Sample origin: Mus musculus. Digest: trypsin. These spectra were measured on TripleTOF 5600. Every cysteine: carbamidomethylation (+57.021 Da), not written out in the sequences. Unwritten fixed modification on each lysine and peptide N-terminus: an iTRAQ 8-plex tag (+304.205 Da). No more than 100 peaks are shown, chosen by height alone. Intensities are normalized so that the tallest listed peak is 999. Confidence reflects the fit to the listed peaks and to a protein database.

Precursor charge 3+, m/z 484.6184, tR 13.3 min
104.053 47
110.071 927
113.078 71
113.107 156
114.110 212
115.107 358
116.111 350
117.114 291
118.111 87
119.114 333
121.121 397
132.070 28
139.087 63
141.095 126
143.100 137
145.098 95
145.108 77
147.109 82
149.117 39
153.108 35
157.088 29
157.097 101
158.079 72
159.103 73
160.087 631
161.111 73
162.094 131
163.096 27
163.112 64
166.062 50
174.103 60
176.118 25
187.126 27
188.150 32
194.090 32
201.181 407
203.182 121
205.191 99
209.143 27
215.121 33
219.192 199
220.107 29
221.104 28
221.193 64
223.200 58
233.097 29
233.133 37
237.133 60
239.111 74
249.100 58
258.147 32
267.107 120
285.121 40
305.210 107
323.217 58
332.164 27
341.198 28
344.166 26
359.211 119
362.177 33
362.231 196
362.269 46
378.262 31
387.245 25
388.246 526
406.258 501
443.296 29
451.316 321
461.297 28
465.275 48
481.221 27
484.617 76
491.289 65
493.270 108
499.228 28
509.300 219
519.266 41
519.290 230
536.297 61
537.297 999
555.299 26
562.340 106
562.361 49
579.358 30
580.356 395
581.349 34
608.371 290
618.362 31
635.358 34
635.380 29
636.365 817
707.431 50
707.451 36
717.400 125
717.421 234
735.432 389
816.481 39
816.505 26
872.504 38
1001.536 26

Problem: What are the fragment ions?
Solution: 537.30 b2 | 110.07 immonium H | 636.37 b3 | 406.26 b1 | 121.12 tag reporter | 580.36 y2 | 735.43 b4 | 115.11 tag reporter | 116.11 tag reporter | 119.11 tag reporter | 451.32 y1 | 117.11 tag reporter | 608.37 a3 | 717.42 y3 | 519.29 b2-H2O | 509.30 a2 | 114.11 tag reporter | 113.11 tag reporter | 267.11 int(HE) | 359.21 y3++ | 305.21 whole tag | 562.34 y2-H2O | 118.11 tag reporter | 484.62 precursor+++ | 239.11 int(HE-CO) | 237.13 int(VH) | 104.05 immonium M | 816.48 y4 | 618.36 b3-H2O | 378.26 a1 | 1001.54 b6

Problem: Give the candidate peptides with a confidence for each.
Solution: TMVVHEK (99%)

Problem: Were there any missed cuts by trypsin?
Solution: None.

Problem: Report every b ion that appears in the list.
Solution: b1, b2, b3, b4 and b6.